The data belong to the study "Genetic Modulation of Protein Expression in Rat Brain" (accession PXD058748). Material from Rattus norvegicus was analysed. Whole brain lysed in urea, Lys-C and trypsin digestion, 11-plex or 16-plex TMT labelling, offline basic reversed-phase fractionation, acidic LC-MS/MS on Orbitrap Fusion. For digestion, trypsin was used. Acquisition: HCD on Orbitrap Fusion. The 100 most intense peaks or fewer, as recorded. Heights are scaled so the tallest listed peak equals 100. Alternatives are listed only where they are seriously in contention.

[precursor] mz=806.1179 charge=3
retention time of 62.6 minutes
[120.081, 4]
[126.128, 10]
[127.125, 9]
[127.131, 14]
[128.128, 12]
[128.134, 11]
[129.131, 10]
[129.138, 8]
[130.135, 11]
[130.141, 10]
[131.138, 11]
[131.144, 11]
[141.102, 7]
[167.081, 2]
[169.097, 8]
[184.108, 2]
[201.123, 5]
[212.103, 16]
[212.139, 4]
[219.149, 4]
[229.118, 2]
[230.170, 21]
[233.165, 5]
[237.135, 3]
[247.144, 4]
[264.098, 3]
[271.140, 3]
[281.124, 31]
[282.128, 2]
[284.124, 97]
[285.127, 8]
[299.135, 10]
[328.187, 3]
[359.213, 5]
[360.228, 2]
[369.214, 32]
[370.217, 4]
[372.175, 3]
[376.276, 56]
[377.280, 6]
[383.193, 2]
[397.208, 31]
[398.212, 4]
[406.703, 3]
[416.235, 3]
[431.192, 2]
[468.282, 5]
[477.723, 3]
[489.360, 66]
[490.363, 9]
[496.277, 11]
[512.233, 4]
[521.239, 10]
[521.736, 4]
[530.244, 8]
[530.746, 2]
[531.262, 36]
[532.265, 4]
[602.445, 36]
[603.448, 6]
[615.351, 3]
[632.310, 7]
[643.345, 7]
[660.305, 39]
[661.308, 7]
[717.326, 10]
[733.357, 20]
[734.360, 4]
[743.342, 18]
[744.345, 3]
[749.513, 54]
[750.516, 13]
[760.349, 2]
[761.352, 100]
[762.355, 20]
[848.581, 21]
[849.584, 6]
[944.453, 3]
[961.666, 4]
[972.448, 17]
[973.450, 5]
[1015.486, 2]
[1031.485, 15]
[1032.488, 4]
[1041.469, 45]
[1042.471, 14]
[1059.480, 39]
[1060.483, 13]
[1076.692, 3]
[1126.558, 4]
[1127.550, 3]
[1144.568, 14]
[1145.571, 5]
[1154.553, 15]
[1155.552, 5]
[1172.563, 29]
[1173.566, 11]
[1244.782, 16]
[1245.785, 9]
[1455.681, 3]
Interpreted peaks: 120.081 is Imm-F, 126.128 is reporter ion, 127.125 is reporter ion, 127.131 is reporter ion, 128.128 is reporter ion, 128.134 is reporter ion, 129.131 is reporter ion, 129.138 is reporter ion, 130.135 is reporter ion, 130.141 is reporter ion, 131.138 is reporter ion, 131.144 is reporter ion, 141.102 is int(PA-CO), 169.097 is int(PA), 184.108 is int(PN-CO), 201.123 is int(SI), 212.103 is int(PN), 219.149 is int(VF-CO), 229.118 is int(DI), 230.170 is tag ion, 247.144 is int(VF), 281.124 is int(PNS-H2O), 282.128 is int(PNS-H2O) iso1, 284.124 is int(PAD), 285.127 is int(PAD) iso1, 299.135 is int(PNS), 328.187 is int(DIV), 359.213 is b1+, 360.228 is int(IVF), 369.214 is int(SIPA), 370.217 is int(SIPA) iso1, 376.276 is y1+, 377.280 is y1+ iso1, 397.208 is int(IPAD), 398.212 is int(IPAD) iso1, 416.235 is b2+, 489.360 is y2+, 490.363 is y2+ iso1, 496.277 is int(PADIV), 531.262 is b3+, 532.265 is b3+ iso1, 602.445 is y3+, 603.448 is y3+ iso1, 632.310 is a4+, 643.345 is int(PADIVF), 660.305 is b4+, 661.308 is b4+ iso1, 733.357 is a5+, 734.360 is a5+ iso1, 743.342 is b5-H2O+, 744.345 is b5-H2O+ iso1, 749.513 is y4+, 750.516 is y4+ iso1, 761.352 is b5+, 762.355 is b5+ iso1, 848.581 is y5+, 849.584 is y5+ iso1, 944.453 is a7+, 961.666 is y6+, 972.448 is b7+, 973.450 is b7+ iso1, 1031.485 is a8+, 1032.488 is a8+ iso1, 1041.469 is b8-H2O+, 1042.471 is b8-H2O+ iso1, 1059.480 is b8+, 1060.483 is b8+ iso1, 1076.692 is y7+, 1144.568 is a9+, 1145.571 is a9+ iso1, 1154.553 is b9-H2O+, 1155.552 is b9-H2O+ iso1, 1172.563 is b9+, 1173.566 is b9+ iso1, 1244.782 is y9+, 1245.785 is y9+ iso1, 1455.681 is b12+
Best candidate: (tmt)-EGDETPNSIPADIVFIIK(tmt)
Certainty: 99%
Not ruled out: -
PTMs: a TMT 6/10/11-plex tag on the N-terminus and a TMT 6/10/11-plex tag on K18
Error: +0.7 ppm
Cleavages seen: 15 of 17
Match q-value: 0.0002
Precursor neutral mass: 2415.332 Da
Stretches of unproven order: P6-N7, P10-A11